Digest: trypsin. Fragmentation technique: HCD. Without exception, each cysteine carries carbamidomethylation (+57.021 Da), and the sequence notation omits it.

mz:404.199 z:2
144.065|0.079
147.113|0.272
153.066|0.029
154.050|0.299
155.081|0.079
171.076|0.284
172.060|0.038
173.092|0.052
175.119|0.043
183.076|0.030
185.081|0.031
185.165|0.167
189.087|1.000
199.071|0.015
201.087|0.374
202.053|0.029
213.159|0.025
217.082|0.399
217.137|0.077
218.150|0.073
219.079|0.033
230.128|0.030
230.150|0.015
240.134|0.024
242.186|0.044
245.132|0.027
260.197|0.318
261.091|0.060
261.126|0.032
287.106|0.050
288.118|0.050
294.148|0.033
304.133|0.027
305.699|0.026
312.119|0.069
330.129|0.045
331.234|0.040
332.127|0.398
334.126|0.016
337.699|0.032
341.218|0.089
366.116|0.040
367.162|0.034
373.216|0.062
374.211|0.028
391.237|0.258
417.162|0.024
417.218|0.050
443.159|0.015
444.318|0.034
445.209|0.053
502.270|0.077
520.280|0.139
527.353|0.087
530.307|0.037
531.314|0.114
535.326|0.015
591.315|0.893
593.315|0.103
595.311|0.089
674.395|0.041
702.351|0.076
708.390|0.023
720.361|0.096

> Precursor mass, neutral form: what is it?
806.383 Da, calculated as (m/z − 1.00728) × 2.

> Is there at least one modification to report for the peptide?
Nope.

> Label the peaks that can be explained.
ion	m/z
y1	147.113
y2	260.197
y3	391.237
y4	520.280
y5	591.315
y6	720.361
b2	217.082
b3	288.118
b4	417.162
y2-H2O	242.186
y3-NH3	374.211
y4-H2O	502.270
y6-H2O	702.351
b2-H2O	199.071
a2	189.087
internal EA-CO	173.092
internal EA-H2O	183.076
internal EA	201.087
internal ML-CO	217.137
internal ML	245.132
internal EM	261.091
internal EAE-H2O	312.119
internal EAE	330.129
internal AEM	332.127
internal AEML	445.209

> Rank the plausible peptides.
SEAEMLK, very strong

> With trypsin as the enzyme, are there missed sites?
Missed cleavages: none.